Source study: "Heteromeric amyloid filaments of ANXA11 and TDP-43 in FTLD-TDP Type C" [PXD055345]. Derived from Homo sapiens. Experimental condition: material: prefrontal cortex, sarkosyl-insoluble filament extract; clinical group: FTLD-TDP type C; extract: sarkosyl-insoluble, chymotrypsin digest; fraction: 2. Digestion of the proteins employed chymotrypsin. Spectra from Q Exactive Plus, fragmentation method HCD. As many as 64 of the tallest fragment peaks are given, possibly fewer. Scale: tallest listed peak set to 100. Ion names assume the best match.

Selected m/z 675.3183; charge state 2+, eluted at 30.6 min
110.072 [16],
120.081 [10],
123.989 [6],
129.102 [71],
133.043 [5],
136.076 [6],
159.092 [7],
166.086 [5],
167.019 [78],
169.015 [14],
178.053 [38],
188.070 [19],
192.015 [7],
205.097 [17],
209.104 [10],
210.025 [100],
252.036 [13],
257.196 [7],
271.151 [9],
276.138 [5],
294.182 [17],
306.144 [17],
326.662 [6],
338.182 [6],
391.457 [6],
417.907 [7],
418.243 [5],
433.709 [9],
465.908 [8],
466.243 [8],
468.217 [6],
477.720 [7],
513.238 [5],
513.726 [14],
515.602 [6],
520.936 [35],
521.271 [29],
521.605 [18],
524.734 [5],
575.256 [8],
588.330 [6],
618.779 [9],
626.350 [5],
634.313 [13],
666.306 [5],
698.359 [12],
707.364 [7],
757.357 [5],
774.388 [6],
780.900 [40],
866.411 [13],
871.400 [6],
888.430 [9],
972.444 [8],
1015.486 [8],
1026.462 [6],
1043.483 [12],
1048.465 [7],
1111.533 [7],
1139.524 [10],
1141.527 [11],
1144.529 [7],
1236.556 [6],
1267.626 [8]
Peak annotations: immonium H 110.072, immonium C(cam) 133.043, immonium Y 136.076, y2 338.182, y8++ 524.734, y9++ 575.256, y4 588.330, y10++ 618.779, precursor-H2O++ 666.306, y6-NH3 757.357, y6 774.388, y7-NH3 871.400, y7 888.430, y8 1048.465, y10 1236.556
Candidates: {"ISTC(+57.02)NGEHIRY": "90%"}
Elemental formula: C56H88N18O19S
Monoisotopic mass: 1348.6194 Da
Mass error: +2.0 ppm
Bonds covered: 7 of 10
Protein's organism: Homo sapiens
Neutral mass: 1348.622 Da
Order not fixed by the main ion series: G6-E7, H8-I9, R10-Y11